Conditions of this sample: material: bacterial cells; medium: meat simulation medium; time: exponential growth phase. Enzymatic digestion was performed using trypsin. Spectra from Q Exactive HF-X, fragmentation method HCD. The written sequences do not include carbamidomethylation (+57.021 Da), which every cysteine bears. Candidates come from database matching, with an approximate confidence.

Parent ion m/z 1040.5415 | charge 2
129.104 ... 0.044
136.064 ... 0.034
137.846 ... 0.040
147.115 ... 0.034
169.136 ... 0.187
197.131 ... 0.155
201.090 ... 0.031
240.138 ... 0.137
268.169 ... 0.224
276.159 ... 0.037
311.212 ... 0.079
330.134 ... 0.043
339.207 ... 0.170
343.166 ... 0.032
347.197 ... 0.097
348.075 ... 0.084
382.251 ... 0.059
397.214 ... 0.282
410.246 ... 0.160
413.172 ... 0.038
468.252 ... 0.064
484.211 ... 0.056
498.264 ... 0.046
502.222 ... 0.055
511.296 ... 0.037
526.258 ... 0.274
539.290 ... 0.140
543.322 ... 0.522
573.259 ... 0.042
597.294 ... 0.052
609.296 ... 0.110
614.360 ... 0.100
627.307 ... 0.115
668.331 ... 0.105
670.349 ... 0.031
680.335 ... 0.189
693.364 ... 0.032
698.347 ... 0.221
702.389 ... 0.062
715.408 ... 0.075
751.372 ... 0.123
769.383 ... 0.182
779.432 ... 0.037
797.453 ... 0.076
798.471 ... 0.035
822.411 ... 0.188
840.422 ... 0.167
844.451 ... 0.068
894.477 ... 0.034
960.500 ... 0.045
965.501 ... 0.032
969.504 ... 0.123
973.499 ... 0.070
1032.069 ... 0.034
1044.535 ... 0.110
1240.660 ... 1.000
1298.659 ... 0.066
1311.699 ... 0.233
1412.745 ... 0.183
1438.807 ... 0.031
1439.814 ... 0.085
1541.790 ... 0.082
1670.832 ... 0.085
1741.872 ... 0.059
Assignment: AAPVAEETAPVAEETAPVAEK
Probability correct: 99%
Mods: none
Theoretical neutral mass: 2079.0372 Da
Precursor error: +15.0 ppm
Share of listed intensity explained: 78%
Source protein: Endopeptidase p60 (CNY62_03815, A0A1D2L2U8)
Position in protein: 171-191
Protein's organism: Brochothrix thermosphacta
Neutral mass: 2079.068 Da
Residues the ladder does not order: P10-V11, P17-V18
Explained peaks: 129.104 [y1-H2O], 147.115 [y1], 169.136 [PV-CO internal], 197.131 [PV internal], 201.090 [AE internal], 240.138 [b3], 268.169 [APV internal], 276.159 [y2], 311.212 [a4], 330.134 [AEE internal], 339.207 [b4], 347.197 [y3], 382.251 [a5], 397.214 [PVAE internal], 410.246 [b5], 511.296 [a6], 526.258 [PVAEE internal], 539.290 [b6], 543.322 [y5], 614.360 [y6], 627.307 [PVAEET internal], 668.331 [b7], 715.408 [y7], 751.372 [b8-H2O], 769.383 [b8], 822.411 [b9-H2O], 840.422 [b9], 844.451 [y8], 960.500 [y19-H2O++], 969.504 [y19++], 973.499 [y9], 1044.535 [y10], 1240.660 [y12], 1311.699 [y13], 1412.745 [y14], 1541.790 [y15], 1670.832 [y16], 1741.872 [y17]